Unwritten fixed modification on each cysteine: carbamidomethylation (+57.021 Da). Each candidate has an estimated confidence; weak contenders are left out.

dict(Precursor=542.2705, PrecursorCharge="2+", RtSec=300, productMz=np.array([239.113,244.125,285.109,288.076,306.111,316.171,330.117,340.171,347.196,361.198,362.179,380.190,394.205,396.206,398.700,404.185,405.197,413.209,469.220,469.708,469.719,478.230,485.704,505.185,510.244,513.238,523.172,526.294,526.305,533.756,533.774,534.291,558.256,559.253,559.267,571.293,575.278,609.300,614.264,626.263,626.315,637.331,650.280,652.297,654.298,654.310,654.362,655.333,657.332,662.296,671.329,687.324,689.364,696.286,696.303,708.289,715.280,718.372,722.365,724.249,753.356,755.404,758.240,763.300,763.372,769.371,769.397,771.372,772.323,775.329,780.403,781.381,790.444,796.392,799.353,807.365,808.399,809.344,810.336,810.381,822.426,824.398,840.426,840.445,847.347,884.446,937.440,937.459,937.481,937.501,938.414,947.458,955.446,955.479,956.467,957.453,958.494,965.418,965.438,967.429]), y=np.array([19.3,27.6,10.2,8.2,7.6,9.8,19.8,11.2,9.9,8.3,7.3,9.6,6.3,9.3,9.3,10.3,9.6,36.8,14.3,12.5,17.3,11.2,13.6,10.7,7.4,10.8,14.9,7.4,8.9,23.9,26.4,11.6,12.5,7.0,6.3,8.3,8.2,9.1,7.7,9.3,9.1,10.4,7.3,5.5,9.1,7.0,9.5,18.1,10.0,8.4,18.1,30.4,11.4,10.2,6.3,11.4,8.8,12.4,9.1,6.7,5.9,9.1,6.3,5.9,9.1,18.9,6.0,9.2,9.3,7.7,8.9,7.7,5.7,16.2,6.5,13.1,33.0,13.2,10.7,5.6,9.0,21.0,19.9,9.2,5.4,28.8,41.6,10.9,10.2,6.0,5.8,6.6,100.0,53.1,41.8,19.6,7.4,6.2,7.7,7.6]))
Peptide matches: {"KDANEIHEK": 0.99}
Modifications: none; Elemental formula: C45H74N14O17; Precursor mass error: -8.5 ppm; Share of listed intensity explained: 34%; Backbone bonds with an ion: 8 of 8; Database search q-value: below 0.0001; Precursor neutral mass: 1082.526 Da
Fragment matches: 244.13 is b2 | 362.18 is int. EIH-H2O | 380.19 is int. EIH | 413.21 is y3 | 469.22 is b8^2 | 469.72 is y8-NH3^2 | 478.23 is y8^2 | 526.29 is y4 | 533.76 is prec-NH3^2 | 558.26 is b5 | 637.33 is y5-H2O | 654.31 is b6-NH3 | 655.33 is y5 | 671.33 is b6 | 769.37 is y6 | 808.40 is b7 | 822.43 is y7-H2O | 840.43 is y7 | 937.44 is b8 | 938.41 is y8-NH3 | 955.45 is y8
Probably co-isolated: KAETEQHIK (2+), giving 559.27 is b5 | 687.32 is b6 | 755.40 is y6 | 884.45 is y7 | 955.48 is y8

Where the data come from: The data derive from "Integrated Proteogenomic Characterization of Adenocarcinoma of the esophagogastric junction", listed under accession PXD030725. The specimen is from Homo sapiens. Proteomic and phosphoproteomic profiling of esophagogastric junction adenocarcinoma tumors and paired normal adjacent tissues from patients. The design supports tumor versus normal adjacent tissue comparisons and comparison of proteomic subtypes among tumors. Sample conditions: material: esophagogastric junction tissue. Proteins were cut into peptides with trypsin. Spectra were acquired on autoflex.